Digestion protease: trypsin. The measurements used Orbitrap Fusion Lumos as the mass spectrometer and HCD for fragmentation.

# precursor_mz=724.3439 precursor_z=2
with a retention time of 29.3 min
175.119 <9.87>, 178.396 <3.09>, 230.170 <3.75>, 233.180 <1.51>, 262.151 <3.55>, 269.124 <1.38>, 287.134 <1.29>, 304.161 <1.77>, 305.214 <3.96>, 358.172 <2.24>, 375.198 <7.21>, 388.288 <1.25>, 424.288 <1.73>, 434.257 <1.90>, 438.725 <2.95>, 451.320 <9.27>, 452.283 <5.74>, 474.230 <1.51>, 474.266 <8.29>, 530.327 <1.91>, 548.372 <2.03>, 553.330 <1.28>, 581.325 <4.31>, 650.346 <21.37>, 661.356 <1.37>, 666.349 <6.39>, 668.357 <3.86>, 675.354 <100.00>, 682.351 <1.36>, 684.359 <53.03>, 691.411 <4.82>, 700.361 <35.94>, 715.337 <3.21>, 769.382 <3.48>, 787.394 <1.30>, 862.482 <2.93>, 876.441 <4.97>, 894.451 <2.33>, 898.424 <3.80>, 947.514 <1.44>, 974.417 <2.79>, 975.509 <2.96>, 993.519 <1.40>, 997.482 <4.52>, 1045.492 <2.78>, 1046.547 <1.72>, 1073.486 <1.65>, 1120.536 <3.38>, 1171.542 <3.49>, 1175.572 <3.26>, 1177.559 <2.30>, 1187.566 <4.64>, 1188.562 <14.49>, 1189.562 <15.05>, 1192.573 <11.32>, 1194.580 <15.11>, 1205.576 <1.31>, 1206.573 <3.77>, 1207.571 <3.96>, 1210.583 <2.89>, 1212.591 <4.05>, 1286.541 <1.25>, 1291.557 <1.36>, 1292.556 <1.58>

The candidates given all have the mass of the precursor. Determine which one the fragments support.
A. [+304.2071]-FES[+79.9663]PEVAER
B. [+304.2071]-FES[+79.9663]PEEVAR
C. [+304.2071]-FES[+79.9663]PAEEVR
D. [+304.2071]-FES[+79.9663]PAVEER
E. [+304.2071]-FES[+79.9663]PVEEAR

The answer is A. b and y ions that find a matching peak: 9 for A, 6 for B, 4 for C, 5 for D and 6 for E.

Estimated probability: 99%
Peak assignments: 175.119 [y1]; 304.161 [y2]; 375.198 [y3]; 474.266 [y4]; 700.361 [y6]; 452.283 [b1]; 581.325 [b2]; 974.417 [b5]; 1073.486 [b6]; 287.134 [y2-NH3]; 358.172 [y3-NH3]; 682.351 [y6-H2O]; 769.382 [y7-H3PO4]; 898.424 [y8-H3PO4]; 650.346 [b3-H3PO4]; 876.441 [b5-H3PO4]; 975.509 [b6-H3PO4]; 1046.547 [b7-H3PO4]; 424.288 [a1]; 553.330 [a2]; 1045.492 [a6]; 675.354 [prec-H3PO4 2+]; 715.337 [prec-H2O 2+]; 305.214 [whole tag]